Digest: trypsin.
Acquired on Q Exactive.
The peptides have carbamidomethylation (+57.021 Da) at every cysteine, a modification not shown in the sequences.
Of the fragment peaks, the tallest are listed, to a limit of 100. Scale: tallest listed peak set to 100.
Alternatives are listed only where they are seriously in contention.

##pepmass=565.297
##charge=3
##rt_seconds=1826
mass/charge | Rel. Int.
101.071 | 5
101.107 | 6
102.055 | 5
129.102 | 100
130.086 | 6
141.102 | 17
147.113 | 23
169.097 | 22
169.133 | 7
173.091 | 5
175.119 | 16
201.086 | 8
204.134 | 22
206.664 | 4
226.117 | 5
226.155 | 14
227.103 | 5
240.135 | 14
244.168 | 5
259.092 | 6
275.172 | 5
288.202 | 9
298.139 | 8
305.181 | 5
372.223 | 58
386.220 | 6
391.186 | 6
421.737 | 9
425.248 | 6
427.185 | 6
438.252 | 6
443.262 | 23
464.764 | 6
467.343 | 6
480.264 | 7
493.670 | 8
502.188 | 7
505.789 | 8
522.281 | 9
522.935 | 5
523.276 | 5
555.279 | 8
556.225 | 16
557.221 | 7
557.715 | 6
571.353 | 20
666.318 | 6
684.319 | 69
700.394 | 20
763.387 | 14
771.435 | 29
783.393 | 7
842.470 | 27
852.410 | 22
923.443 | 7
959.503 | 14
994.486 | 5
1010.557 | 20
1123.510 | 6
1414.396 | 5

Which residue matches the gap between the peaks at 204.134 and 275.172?
Difference 71.038, in line with alanine (A) (residue mass 71.037).

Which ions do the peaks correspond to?
- 147.113: y1 +K
- 204.134: y2 +G
- 275.172: y3 +A
- 443.262: y5 +PA
- 771.435: y8 +EKA
- 386.220: y8++
- 842.470: y9 +A
- 421.737: y9++
- 1010.557: y11 +PA
- 505.789: y11++
- 783.393: y16++
- 226.155: b2 +KP
- 555.279: b5 +AEE
- 684.319: b6 +E
- 391.186: b7++ +P
- 852.410: b8 +A
- 923.443: b9 +A
- 129.102: y1-H2O
- 130.086: y1-NH3
- 666.318: b6-H2O
- 101.107: a1
- 240.135: int(PAA)
- 298.139: int(PAE)
- 427.185: int(PAEE)
- 556.225: int(PAEEE)
- 102.055: imm E

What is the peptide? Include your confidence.
KPAEEEPAAEKAPAAGK
Match confidence: very high

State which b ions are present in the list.
b2, b5, b6, b7, b8 and b9.

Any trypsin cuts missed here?
1 left uncut: after K11.

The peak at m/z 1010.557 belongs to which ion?
The m/z 1010.557 peak is y11, meaning the last 11 residues (PAAEKAPAAGK), charge 1+.

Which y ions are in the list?
y1, y2, y3, y5, y8, y9, y11 and y16.